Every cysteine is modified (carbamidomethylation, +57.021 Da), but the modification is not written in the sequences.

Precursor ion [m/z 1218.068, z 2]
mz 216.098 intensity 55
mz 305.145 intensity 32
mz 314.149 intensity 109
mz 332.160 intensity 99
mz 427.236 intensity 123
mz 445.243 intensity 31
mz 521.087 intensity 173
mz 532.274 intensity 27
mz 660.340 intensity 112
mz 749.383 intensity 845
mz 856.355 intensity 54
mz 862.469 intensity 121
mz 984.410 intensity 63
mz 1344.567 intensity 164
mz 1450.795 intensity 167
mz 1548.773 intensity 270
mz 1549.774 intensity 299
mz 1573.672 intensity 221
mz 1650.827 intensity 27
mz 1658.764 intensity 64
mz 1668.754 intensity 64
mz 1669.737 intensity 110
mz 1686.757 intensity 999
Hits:
  CHSLGTEAGATCVTQLPFSLSQA - good
Mods: only the fixed ones
Formula: C102H163N29O36S2
Intensity explained: 74%
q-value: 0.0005
Protein: Glycosyl transferase, group 2 family protein (PP_1793, Q88LY3)
Position in protein: 840-862
Taxon: Pseudomonas putida
Observed mass: 2434.121 Da
Order not shown by the fragments: C1-E7, G9-V13, T14-Q15, P17-L20, S21-A23
Fragment ions:
* 305.145 = y3
* 749.383 = y7
* 862.469 = y8
* 1650.827 = y16
* 856.355 = b8
* 1344.567 = b13
* 1573.672 = b15
* 1686.757 = b16
* 1668.754 = b16-H2O
* 1669.737 = b16-NH3
* 1658.764 = a16
* 216.098 = internal SQ
* 314.149 = internal PFS-H2O
* 332.160 = internal PFS
* 445.243 = internal LPFS
* 532.274 = internal PFSLS
* 660.340 = internal PFSLSQ

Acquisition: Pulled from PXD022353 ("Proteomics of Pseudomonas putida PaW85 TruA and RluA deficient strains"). Sample organism: Pseudomonas putida KT2440. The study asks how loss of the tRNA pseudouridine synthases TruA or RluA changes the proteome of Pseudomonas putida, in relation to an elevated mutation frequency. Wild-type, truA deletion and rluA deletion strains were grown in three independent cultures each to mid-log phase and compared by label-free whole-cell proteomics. The digest was prepared with trypsin. Acquisition was done on LTQ Orbitrap XL.